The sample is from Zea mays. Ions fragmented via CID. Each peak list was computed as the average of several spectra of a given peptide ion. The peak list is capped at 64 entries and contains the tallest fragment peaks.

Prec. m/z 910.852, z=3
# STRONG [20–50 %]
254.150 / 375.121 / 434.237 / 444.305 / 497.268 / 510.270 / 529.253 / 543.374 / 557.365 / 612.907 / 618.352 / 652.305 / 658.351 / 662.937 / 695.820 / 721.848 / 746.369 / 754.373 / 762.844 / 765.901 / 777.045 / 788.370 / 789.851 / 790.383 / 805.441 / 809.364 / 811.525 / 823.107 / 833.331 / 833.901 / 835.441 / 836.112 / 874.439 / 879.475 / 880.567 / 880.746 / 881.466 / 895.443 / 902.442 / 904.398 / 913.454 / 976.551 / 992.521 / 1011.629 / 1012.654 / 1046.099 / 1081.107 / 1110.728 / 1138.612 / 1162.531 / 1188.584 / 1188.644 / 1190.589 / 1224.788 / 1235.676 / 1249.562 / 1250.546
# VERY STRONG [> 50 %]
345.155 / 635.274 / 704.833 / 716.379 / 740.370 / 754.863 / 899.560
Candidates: {"LLQTNAHVVDDSDVIVISVKPQIVK": 0.90}
Intensity explained: 23% | Residues whose order the peaks leave open: L1-Q3, T4-N5, A6-V9, D10-D13, I17-S18, V19-K25
What each peak is: 695.820 b13-18^2+ | 704.833 b13^2+ | 754.373 b14^2+ | 754.863 b14^2+ iso1 | 811.525 y7 | 880.567 y8-18 | 976.551 b9 | 1011.629 y9 | 1081.107 y20^2+ | 1110.728 y10 | 1188.584 b11-18 | 1188.644 y22^2+